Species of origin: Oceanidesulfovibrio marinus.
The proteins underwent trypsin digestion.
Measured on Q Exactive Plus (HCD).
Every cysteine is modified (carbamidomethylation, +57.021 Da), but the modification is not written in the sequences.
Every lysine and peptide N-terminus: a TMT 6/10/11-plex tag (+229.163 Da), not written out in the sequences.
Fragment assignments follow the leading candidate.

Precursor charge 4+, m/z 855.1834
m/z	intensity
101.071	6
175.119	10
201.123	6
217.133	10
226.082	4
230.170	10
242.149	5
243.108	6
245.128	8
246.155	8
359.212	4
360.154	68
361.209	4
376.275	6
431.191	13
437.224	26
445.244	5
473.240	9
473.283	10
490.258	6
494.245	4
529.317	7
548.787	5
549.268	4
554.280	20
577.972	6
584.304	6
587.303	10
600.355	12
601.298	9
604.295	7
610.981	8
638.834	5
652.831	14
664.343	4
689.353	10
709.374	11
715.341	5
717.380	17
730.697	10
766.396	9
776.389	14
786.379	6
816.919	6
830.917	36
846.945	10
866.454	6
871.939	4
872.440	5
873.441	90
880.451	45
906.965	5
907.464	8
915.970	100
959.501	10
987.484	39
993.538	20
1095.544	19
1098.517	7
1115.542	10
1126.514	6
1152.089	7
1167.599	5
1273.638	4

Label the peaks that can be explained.
y1 +R (175.119), y2 +A (246.155), y4 +NL (473.283), y6 +SE (689.353), y7 +S (776.389), y8 +P (873.441), y8^2 (437.224), y9 +N (987.484), y9^2 (494.245), y10 +Q (1115.542), b1 +E (359.212), b3 +AV (529.317), b4 +A (600.355), b7 +PFD (959.501), b8^2 +H (548.787), b9 +A (1167.599), b9^2 (584.304), b10^2 +H (652.831), b11^2 +L (709.374), b12^2 +N (766.396), b13^2 +E (830.917), b13^3 (554.280), b14^2 +V (880.451), b14^3 (587.303), b15^2 +A (915.970), b15^3 (610.981), b18^2 +PFD (1095.544), b18^3 (730.697), b19^2 +L (1152.089), y10-NH3 (1098.517), y10-H2O^2 (549.268), b14-NH3^2 (871.939), b15-H2O^2 (906.965), b15-NH3^2 (907.464), PF-CO internal (217.133), LQ internal (242.149), QN internal (243.108), PF internal (245.128), PFD internal (360.154), APFD internal (431.191), PFDL internal (473.240), PFDLQ internal (601.298), PFDLQN internal (715.341), imm. Q (101.071), intact tag (230.170), b14-NH3^2 M+1 (872.440)

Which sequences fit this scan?
EAVAPFDHAHLNEVAPFDLQNPSSENLAR 99%

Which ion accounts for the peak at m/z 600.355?
Assignment for m/z 600.355: b4, i.e. the first 4 residues (EAVA), charge 1+.

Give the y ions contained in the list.
y1, y2, y4, y6, y7, y8, y9 and y10.

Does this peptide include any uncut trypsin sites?
No.